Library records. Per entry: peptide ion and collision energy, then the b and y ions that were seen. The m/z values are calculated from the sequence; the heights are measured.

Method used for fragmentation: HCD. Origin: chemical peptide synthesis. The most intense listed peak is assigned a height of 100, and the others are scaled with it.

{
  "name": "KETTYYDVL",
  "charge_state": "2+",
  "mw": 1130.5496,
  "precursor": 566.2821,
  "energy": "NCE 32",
  "mz": [132.102, 231.170, 258.145, 359.193, 460.240, 623.304, 786.367, 901.394, 1000.462],
  "intensity": [40, 11, 4, 7, 7, 31, 11, 100, 15],
  "annotation": ["y1", "y2", "b2", "b3", "b4", "b5", "b6", "b7", "b8"]
}

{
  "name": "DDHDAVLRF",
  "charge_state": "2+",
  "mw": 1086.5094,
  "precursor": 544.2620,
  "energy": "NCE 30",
  "mz": [166.086, 231.061, 322.187, 368.120, 429.235, 435.271, 461.723, 483.147, 486.749, 534.340, 554.184, 605.377, 653.253, 720.404, 766.337, 857.463],
  "intensity": [2, 2, 7, 26, 100, 13, 22, 23, 27, 16, 11, 37, 7, 51, 2, 4],
  "annotation": ["y1", "b2", "y2", "b3", "y7²⁺", "y3", "b8²⁺", "b4", "y8²⁺", "y4", "b5", "y5", "b6", "y6", "b7", "y7"]
}

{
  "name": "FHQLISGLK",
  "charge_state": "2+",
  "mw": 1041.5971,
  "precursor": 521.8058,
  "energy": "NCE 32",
  "mz": [147.113, 260.197, 285.135, 317.218, 404.250, 413.193, 448.272, 517.334, 526.277, 630.419, 639.361, 726.393, 758.477, 783.415],
  "intensity": [36, 8, 100, 8, 22, 21, 90, 13, 9, 26, 5, 2, 63, 6],
  "annotation": ["y1", "y2", "b2", "y3", "y4", "b3", "y8²⁺", "y5", "b4", "y6", "b5", "b6", "y7", "b7"]
}

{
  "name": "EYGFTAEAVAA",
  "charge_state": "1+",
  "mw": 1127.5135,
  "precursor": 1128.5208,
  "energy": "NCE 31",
  "mz": [293.113, 350.135, 497.203, 598.251, 669.288, 798.330, 869.368],
  "intensity": [31, 45, 38, 45, 89, 49, 100],
  "annotation": ["b2", "b3", "b4", "b5", "b6", "b7", "b8"]
}

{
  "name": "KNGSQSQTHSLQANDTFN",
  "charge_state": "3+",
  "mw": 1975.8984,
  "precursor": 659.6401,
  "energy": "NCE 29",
  "mz": [133.061, 243.145, 280.129, 381.177, 484.731, 515.257, 528.247, 584.789, 602.289, 648.818, 684.337, 730.348, 741.358, 798.872, 831.396, 849.396, 922.930, 968.454, 1055.486, 1168.571, 1296.629],
  "intensity": [100, 3, 42, 2, 3, 3, 9, 12, 3, 51, 35, 3, 27, 53, 10, 60, 25, 7, 2, 5, 2],
  "annotation": ["y1", "b2", "y2", "y3", "b9²⁺", "b5", "b10²⁺", "b11²⁺", "b6", "b12²⁺", "b13²⁺", "b7", "b14²⁺", "b15²⁺", "b8", "b16²⁺", "b17²⁺", "b9", "b10", "b11", "b12"]
}

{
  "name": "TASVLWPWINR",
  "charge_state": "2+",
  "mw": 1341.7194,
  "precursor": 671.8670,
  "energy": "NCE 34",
  "mz": [173.092, 175.119, 260.124, 289.162, 343.193, 359.193, 472.277, 588.325, 658.356, 685.378, 871.457, 984.541, 1083.610, 1170.642],
  "intensity": [15, 9, 11, 4, 3, 6, 3, 4, 2, 100, 48, 31, 5, 10],
  "annotation": ["b2", "y1", "b3", "y2", "y5²⁺", "b4", "b5", "y4", "b6", "y5", "y6", "y7", "y8", "y9"]
}

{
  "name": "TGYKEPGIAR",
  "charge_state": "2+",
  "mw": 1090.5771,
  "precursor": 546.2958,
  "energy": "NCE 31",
  "mz": [159.076, 175.119, 246.156, 322.140, 385.730, 416.262, 450.235, 467.261, 495.772, 513.314, 579.277, 642.357, 770.452, 846.436, 917.473, 933.515],
  "intensity": [4, 7, 3, 6, 12, 3, 7, 9, 10, 100, 22, 48, 27, 2, 1, 5],
  "annotation": ["b2", "y1", "y2", "b3", "y7²⁺", "y4", "b4", "y8²⁺", "y9²⁺", "y5", "b5", "y6", "y7", "b8", "b9", "y8"]
}

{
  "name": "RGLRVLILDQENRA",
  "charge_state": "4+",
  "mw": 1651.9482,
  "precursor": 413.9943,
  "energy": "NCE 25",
  "mz": [246.156, 291.695, 309.154, 348.237, 360.199, 404.779, 461.321, 489.242, 518.835, 521.974, 582.864, 617.300, 732.327],
  "intensity": [3, 2, 2, 20, 30, 100, 45, 30, 67, 2, 16, 7, 3],
  "annotation": ["y2", "b5²⁺", "y5²⁺", "b6²⁺", "y3", "b7²⁺", "b8²⁺", "y4", "b9²⁺", "b13³⁺", "b10²⁺", "y5", "y6"]
}

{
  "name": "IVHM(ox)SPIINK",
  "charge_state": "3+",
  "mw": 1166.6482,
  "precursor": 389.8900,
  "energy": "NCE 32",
  "mz": [131.081, 147.113, 213.160, 244.166, 249.131, 261.156, 292.647, 292.692, 341.173, 350.219, 374.240, 478.255, 487.324, 497.254, 527.789, 584.286, 584.377, 671.409, 794.423, 818.444],
  "intensity": [3, 100, 5, 8, 2, 91, 8, 11, 8, 26, 72, 28, 24, 13, 9, 42, 22, 13, 6, 11],
  "annotation": ["y2²⁺", "y1", "b2", "y4²⁺", "b4²⁺", "y2", "b5²⁺", "y5²⁺", "b6²⁺", "b3", "y3", "y8²⁺", "y4", "b4", "y9²⁺", "b5", "y5", "y6", "b7", "y7"]
}

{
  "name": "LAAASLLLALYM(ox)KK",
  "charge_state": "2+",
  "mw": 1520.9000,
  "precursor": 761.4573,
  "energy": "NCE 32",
  "mz": [147.113, 185.128, 256.166, 275.208, 327.203, 414.235, 422.243, 527.319, 554.844, 585.307, 598.360, 633.878, 640.403, 669.397, 698.391, 704.915, 753.487, 769.428, 824.524, 882.512, 937.608, 995.596, 1108.680, 1195.712, 1266.749, 1337.786, 1408.823],
  "intensity": [11, 77, 89, 16, 19, 27, 24, 35, 4, 49, 13, 16, 25, 23, 39, 13, 9, 88, 5, 100, 3, 81, 33, 49, 18, 18, 3],
  "annotation": ["y1", "b2", "b3", "y2", "b4", "b5", "y3", "b6", "y9²⁺", "y4", "y10²⁺", "y11²⁺", "b7", "y12²⁺", "y5", "y13²⁺", "b8", "y6", "b9", "y7", "b10", "y8", "y9", "y10", "y11", "y12", "y13"]
}

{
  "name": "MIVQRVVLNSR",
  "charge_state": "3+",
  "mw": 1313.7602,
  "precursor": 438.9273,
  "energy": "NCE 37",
  "mz": [175.119, 245.132, 262.151, 376.194, 413.752, 422.262, 472.259, 486.291, 489.278, 527.315, 535.825, 588.346, 592.367, 628.360, 687.415, 826.497, 1053.624],
  "intensity": [22, 10, 4, 7, 1, 4, 3, 18, 17, 6, 100, 15, 44, 1, 19, 12, 1],
  "annotation": ["y1", "b2", "y2", "y3", "b7²⁺", "y7²⁺", "b4", "y8²⁺", "y4", "b9²⁺", "y9²⁺", "y5", "y10²⁺", "b5", "y6", "b7", "b9"]
}

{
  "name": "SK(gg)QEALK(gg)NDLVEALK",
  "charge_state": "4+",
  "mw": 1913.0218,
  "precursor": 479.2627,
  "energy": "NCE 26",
  "mz": [147.113, 229.622, 260.197, 280.176, 294.143, 329.661, 330.177, 331.234, 386.203, 414.874, 451.253, 458.236, 460.277, 486.272, 507.272, 528.958, 559.345, 572.322, 587.278, 621.807, 628.864, 658.315, 664.383, 672.429, 678.349, 727.884, 728.904, 771.400, 787.456, 792.933, 901.499, 1013.537, 1143.637],
  "intensity": [15, 1, 10, 12, 6, 9, 13, 18, 3, 3, 2, 12, 80, 3, 7, 3, 100, 21, 14, 53, 27, 24, 16, 10, 29, 5, 5, 13, 6, 3, 9, 3, 2],
  "annotation": ["y1", "b3²⁺", "y2", "y5²⁺", "b4²⁺", "b5²⁺", "b2", "y3", "b6²⁺", "b9³⁺", "y8²⁺", "b3", "y4", "y12³⁺", "b7²⁺", "y13³⁺", "y5", "y9²⁺", "b4", "b9²⁺", "y10²⁺", "b5", "y11²⁺", "y6", "b10²⁺", "b11²⁺", "y12²⁺", "b6", "y7", "y13²⁺", "y8", "b7", "y9"]
}

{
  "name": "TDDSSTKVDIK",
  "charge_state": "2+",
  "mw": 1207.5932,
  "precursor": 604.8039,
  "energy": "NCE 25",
  "mz": [147.113, 217.082, 260.197, 332.109, 375.224, 419.141, 439.253, 474.292, 496.767, 554.280, 602.387, 607.221, 703.435, 735.316, 790.467, 834.384, 877.499, 949.411, 992.526, 1062.495],
  "intensity": [14, 10, 93, 8, 5, 3, 8, 4, 34, 10, 3, 2, 6, 2, 8, 4, 9, 100, 15, 11],
  "annotation": ["y1", "b2", "y2", "b3", "y3", "b4", "y8²⁺", "y4", "y9²⁺", "y10²⁺", "y5", "b6", "y6", "b7", "y7", "b8", "y8", "b9", "y9", "b10"]
}

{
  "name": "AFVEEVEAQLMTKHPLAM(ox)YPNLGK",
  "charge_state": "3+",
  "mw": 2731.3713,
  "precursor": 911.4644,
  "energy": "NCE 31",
  "mz": [147.113, 204.134, 219.113, 317.218, 318.181, 447.224, 528.314, 560.297, 576.266, 628.826, 675.335, 691.377, 804.377, 808.918, 838.413, 865.460, 909.450, 929.489, 947.990, 965.008, 1022.534, 1029.529, 1079.063, 1119.587, 1143.585, 1208.106, 1256.646, 1257.640, 1616.829],
  "intensity": [12, 18, 100, 11, 27, 18, 54, 9, 15, 2, 5, 12, 6, 4, 6, 5, 9, 4, 5, 11, 6, 15, 7, 28, 11, 7, 12, 15, 4],
  "annotation": ["y1", "y2", "b2", "y3", "b3", "b4", "y5", "y10²⁺", "b5", "y11²⁺", "b6", "y6", "b7", "y14²⁺", "y7", "y15²⁺", "y8", "y16²⁺", "b17²⁺", "y17²⁺", "y9", "y18²⁺", "y19²⁺", "y10", "y20²⁺", "y21²⁺", "y11", "y22²⁺", "y14"]
}